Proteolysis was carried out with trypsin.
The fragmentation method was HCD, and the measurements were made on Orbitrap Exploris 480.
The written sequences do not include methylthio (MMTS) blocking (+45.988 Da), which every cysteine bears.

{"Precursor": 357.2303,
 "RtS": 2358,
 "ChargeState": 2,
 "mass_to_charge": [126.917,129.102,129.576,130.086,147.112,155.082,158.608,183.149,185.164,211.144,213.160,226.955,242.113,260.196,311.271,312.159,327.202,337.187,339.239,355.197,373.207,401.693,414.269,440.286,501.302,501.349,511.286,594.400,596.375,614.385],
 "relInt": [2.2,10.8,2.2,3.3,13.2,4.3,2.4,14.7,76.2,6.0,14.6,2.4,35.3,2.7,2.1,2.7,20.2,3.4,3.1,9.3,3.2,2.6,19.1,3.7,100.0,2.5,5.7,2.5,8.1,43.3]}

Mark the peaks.
y1-H2O	129.102
y1-NH3	130.086
y1	147.112
a2	185.164
b2	213.160
internal-SPAV	355.197
y4	414.269
y5	501.302
y6-H2O	596.375
y6	614.385

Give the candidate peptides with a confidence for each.
1. VLSPAVK (prob. 95%)